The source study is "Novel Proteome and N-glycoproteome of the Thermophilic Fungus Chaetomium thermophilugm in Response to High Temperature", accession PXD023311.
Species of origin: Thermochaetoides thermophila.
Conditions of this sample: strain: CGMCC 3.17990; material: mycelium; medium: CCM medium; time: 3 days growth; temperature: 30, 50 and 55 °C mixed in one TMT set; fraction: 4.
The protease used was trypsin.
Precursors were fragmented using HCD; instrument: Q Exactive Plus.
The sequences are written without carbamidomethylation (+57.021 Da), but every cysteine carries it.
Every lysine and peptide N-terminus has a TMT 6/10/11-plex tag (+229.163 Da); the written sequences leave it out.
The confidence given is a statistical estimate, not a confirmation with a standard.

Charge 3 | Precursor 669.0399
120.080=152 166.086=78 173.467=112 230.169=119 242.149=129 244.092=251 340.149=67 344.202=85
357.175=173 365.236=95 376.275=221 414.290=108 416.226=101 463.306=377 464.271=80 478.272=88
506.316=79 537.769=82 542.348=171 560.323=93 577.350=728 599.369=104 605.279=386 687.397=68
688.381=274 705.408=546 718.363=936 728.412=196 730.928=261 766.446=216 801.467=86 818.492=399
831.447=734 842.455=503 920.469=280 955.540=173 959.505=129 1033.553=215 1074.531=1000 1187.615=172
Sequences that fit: no peptide assigned